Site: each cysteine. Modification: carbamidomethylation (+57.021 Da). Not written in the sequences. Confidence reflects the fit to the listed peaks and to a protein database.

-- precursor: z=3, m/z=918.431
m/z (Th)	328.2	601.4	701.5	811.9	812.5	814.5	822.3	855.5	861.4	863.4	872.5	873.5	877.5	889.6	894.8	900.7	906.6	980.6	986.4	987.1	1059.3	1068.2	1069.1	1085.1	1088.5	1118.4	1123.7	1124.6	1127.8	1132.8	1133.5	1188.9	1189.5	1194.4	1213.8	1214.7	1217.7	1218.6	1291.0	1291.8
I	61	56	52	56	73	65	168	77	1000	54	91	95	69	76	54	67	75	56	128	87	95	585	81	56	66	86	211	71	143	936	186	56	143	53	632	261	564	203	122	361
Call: TAFGIEYDLTAQDEKEIKEEDTHA (0.90)
Modifications: none
Molecular formula: C119H181N29O46
Matched intensity: 67%
Backbone bonds with an ion: 11 of 23
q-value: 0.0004
Order taken from the database: T1-A2, D8-L9, A11-E16, I17-K18, E19-D21, T22-A24
Peak identities:
328.2 y3
601.4 b6-H2O
701.5 y6
822.3 y14²⁺
861.4 y22³⁺
863.4 y15-H2O²⁺
872.5 y15²⁺
906.6 b16²⁺
986.4 y17²⁺
1059.3 y18-H2O²⁺
1068.2 y18²⁺
1123.7 y19-H2O²⁺
1132.8 y19²⁺
1189.5 y20²⁺
1213.8 b21²⁺
1217.7 y21²⁺
1291.0 y22²⁺

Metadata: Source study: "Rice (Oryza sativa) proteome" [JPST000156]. The origin of the sample is Oryza sativa. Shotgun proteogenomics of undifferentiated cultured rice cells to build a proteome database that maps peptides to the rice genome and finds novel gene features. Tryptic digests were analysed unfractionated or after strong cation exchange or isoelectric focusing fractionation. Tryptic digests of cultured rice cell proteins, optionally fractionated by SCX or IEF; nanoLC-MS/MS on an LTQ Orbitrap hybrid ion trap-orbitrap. Enzyme: trypsin. MS used: LTQ Orbitrap. The fragment scans are low resolution (about ±0.5 m/z).